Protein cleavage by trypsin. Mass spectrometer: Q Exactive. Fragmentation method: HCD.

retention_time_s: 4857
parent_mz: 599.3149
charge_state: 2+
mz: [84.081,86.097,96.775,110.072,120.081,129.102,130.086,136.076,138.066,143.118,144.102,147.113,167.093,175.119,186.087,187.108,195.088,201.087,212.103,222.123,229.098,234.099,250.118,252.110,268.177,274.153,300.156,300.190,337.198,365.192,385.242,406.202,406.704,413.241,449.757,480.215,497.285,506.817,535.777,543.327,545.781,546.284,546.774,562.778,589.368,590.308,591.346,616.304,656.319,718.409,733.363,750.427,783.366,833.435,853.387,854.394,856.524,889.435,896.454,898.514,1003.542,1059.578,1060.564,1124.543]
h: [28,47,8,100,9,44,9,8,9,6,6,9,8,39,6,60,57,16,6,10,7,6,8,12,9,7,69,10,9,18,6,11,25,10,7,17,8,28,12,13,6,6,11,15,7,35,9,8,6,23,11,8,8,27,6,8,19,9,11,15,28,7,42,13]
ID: HGGLN(+0.98)ETITVR
Confidence: 99%
PTMs: deamidation on N5; Formula: C50H84N16O18; Mass error: +0.2 ppm; Intensity explained: 41%; Backbone bonds with an ion: 7 of 10; Precursor neutral mass: 1196.615 Da
Labelled peaks:
mz,ion
86.097,imm(L/I)
110.072,imm(H)
167.093,a2
175.119,y1
195.088,b2
234.099,b3-18
252.110,b3
337.198,a4
365.192,b4
589.368,y5
590.308,parent-18^2
718.409,y6
833.435,y7
1003.542,y9
1060.564,y10